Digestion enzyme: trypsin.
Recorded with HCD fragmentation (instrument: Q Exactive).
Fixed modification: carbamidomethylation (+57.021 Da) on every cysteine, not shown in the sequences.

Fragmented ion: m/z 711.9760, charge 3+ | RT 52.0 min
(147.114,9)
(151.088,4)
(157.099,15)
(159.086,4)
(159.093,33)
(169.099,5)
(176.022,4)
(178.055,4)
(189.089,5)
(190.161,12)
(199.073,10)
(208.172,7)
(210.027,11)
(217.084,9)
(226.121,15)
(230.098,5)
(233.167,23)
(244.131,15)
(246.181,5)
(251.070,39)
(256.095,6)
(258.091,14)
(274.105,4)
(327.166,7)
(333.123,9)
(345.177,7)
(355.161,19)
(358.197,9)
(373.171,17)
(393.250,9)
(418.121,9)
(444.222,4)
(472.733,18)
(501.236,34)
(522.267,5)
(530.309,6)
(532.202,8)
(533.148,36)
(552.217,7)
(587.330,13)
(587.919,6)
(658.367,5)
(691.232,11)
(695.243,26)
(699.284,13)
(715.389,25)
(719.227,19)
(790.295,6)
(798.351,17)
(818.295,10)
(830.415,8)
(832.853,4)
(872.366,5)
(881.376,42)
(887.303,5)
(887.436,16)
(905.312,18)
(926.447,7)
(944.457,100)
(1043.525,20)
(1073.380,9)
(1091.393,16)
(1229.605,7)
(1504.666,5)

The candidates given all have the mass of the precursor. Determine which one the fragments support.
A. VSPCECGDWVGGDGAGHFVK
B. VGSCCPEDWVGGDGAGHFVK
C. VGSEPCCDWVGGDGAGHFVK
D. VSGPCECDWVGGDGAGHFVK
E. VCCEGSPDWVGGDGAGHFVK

Best fit: C
Compare the matched b and y ions: 19 for A, 21 for B, 24 for C, 21 for D and 19 for E.

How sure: high
Interpreted peaks: 147.11 y1, 157.10 b2, 159.09 imm. W, 189.09 int. SE-CO, 199.07 int. SE-H2O, 217.08 int. SE, 226.12 b3-H2O, 230.10 int. PC-CO, 244.13 b3, 246.18 y2, 256.10 int. GSE-H2O, 258.09 int. PC, 274.11 int. GSE, 345.18 a4, 355.16 b4-H2O, 358.20 y7 2+, 373.17 b4, 393.25 y3, 418.12 int. PCC, 444.22 y9 2+, 472.73 y10 2+, 522.27 y11 2+, 530.31 y4, 533.15 int. PCCD, 587.33 y5, 658.37 y6, 715.39 y7, 719.23 int. PCCDW, 818.30 int. PCCDWV, 830.42 y8, 832.85 y15 2+, 872.37 y16-H2O 2+, 881.38 y16 2+, 887.30 b8-H2O, 887.44 y9, 905.31 b8, 926.45 y10-H2O, 944.46 y10, 1043.53 y11, 1073.38 b9-H2O, 1091.39 b9, 1229.61 y12, 1504.67 y14